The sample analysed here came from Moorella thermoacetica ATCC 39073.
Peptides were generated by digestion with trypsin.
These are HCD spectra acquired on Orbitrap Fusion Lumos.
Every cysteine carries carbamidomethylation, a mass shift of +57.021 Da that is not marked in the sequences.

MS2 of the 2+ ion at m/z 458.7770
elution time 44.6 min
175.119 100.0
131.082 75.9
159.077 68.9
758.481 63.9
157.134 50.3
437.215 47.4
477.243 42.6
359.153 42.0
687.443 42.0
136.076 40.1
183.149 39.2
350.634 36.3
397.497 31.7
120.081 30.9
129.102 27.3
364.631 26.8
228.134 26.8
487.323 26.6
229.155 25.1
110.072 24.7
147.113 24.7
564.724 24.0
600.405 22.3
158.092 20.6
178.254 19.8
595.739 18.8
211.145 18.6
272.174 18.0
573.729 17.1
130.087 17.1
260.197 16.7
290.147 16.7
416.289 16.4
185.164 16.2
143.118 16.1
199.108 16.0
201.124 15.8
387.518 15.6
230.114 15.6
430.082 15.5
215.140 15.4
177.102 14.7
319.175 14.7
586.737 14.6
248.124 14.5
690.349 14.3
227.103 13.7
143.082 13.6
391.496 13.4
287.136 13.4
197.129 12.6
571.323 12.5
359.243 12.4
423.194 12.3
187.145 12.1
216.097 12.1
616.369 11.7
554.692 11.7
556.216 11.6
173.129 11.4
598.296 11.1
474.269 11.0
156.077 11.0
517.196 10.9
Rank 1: SAASLAGVLK (confidence 0.50); or SAASLAGVIK (confidence 0.50)
Precursor neutral mass: 915.539 Da
Interpreted peaks, assuming the first: y1-H2O (129.102); y1-NH3 (130.087); a2 (131.082); y1 (147.113); b2 (159.077); internal AGV (228.134); b3 (230.114); y2 (260.197); y4 (416.289); y5 (487.323); y6 (600.405); y7 (687.443); y8 (758.481)